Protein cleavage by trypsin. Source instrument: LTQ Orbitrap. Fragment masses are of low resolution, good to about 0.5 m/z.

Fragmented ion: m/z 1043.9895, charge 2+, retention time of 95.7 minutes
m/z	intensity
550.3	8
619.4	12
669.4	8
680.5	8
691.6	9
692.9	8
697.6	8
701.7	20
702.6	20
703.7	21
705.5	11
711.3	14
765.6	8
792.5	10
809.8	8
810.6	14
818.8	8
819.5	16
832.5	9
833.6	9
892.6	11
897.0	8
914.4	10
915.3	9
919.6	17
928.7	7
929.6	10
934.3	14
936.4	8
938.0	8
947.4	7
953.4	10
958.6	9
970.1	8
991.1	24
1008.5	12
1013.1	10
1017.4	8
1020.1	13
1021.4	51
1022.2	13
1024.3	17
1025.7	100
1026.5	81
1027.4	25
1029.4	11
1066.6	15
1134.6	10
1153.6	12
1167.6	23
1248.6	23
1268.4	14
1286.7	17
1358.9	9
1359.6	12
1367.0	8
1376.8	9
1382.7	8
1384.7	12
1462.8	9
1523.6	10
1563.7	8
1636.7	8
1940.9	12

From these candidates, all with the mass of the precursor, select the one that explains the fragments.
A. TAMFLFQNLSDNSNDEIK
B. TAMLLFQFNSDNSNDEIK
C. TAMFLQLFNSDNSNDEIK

A fits best.

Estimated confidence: 0.99
Explained peaks: 705.5: y6+ | 711.3: b6+ | 818.8: y14++ | 819.5: y7+ | 892.6: y15++ | 934.3: y8+ | 936.4: b8-NH3+ | 953.4: b8+ | 1021.4: y9+ | 1022.2: y9+ 13C | 1066.6: b9+ | 1134.6: y10+ | 1153.6: b10+ | 1248.6: y11+ | 1359.6: y12-NH3+ | 1376.8: y12+ | 1382.7: b12+ | 1523.6: y13+ | 1636.7: y14+ | 1940.9: b17+